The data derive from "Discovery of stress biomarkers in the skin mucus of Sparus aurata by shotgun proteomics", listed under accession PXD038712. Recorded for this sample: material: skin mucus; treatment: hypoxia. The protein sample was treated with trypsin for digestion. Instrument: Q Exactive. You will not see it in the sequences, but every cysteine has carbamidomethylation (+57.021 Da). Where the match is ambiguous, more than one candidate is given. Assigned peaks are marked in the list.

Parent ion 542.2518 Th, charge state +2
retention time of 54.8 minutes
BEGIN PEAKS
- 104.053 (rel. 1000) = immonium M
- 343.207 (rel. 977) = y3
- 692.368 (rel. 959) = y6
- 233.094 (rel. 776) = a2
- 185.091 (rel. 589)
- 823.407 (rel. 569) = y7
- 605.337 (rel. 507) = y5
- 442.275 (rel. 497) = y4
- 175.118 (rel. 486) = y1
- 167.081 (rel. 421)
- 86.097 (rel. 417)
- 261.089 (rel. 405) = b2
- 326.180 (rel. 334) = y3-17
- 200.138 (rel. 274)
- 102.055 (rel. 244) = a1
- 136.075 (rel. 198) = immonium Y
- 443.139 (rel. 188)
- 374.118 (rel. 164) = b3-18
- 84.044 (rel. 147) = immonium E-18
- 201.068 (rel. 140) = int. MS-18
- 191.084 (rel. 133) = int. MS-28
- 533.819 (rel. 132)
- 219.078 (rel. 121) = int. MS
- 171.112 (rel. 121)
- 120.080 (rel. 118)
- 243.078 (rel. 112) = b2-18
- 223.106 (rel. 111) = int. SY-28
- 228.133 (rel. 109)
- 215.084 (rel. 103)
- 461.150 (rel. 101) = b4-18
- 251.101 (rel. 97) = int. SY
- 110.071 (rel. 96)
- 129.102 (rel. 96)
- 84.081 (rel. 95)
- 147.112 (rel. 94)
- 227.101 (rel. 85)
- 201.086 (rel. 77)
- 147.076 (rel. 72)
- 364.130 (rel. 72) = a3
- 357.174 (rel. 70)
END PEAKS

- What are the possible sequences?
  EMMSYVPAR
Assignment confidence: confident, 99%
Not ruled out: nothing close

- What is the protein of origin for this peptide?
  High mobility group-T protein-like (LOC115594324, A0A671YGC2), residues 73 to 81.